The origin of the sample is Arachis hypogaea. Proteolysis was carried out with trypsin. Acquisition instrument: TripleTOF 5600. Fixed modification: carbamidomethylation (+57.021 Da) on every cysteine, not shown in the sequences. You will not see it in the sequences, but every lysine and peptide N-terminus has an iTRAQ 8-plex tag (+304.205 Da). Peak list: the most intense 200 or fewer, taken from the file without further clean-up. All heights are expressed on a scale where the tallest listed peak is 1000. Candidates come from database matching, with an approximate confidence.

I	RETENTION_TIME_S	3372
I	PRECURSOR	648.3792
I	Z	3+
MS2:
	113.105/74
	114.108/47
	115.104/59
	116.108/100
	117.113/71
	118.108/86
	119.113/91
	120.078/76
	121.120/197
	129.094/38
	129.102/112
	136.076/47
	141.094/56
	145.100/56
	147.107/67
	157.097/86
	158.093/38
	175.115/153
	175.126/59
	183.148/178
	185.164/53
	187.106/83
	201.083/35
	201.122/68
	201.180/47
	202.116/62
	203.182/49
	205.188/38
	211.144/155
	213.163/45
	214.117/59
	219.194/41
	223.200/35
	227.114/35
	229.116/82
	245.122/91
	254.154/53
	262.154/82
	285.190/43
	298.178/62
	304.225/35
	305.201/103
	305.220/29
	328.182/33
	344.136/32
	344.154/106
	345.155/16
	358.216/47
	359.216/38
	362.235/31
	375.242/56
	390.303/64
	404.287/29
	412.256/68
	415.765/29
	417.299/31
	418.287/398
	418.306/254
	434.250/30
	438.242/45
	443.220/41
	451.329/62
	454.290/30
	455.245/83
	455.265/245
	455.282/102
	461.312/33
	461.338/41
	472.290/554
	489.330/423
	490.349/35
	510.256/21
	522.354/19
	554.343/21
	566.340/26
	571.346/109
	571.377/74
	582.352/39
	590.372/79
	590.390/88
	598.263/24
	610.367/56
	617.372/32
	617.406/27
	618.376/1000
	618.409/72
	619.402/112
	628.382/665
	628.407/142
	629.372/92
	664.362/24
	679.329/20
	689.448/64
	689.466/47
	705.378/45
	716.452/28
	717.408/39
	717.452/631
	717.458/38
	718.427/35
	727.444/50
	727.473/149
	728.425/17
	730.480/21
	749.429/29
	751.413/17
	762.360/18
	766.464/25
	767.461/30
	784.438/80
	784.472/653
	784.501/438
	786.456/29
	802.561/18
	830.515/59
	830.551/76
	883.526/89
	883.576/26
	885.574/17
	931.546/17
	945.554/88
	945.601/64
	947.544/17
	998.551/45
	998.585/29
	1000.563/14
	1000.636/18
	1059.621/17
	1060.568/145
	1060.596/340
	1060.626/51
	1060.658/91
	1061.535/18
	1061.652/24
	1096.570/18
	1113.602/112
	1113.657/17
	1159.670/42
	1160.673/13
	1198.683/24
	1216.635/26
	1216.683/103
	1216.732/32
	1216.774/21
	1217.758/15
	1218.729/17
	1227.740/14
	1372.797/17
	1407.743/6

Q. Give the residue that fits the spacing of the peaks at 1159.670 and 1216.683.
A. The two peaks differ by 57.013; this matches glycine (G), residue mass 57.021.

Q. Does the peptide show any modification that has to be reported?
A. None to report.

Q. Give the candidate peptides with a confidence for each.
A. {"LAEVLDDVGVGVPLSR": "99%"}

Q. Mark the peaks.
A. 113.11: tag reporter, 114.11: tag reporter, 115.10: tag reporter, 116.11: tag reporter, 117.11: tag reporter, 118.11: tag reporter, 119.11: tag reporter, 121.12: tag reporter, 129.10: int VG-CO, 157.10: int VG, 158.09: y1-NH3, 201.12: int LS, 211.14: int PL, 213.16: int VL, 245.12: y2-NH3, 254.15: int GVP, 262.15: y2, 298.18: int PLS, 358.22: y3-NH3, 375.24: y3, 390.30: a1, 418.31: b1, 443.22: int VLDD, 455.27: y4-NH3, 461.34: a2, 472.29: y4, 489.33: b2, 554.34: y5-NH3, 571.35: y5, 590.39: a3, 610.37: y6-H2O, 618.38: b3, 628.38: y6, 717.45: b4, 727.44: y7, 766.46: y8-H2O, 784.47: y8, 830.52: b5, 883.53: y9, 945.55: b6, 998.55: y10, 1060.60: b7, 1096.57: y11-NH3, 1113.60: y11, 1159.67: b8, 1160.67: b8 M+1, 1198.68: b9-H2O, 1216.68: b9

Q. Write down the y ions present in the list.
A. y2, y3, y4, y5, y6, y7, y8, y9, y10 and y11.

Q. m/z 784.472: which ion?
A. For m/z 784.472, the assignment is y8: the last 8 residues (GVGVPLSR), charge 1+.

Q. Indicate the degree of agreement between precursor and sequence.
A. With a calculated m/z of 648.3753, the error comes to +6.0 ppm.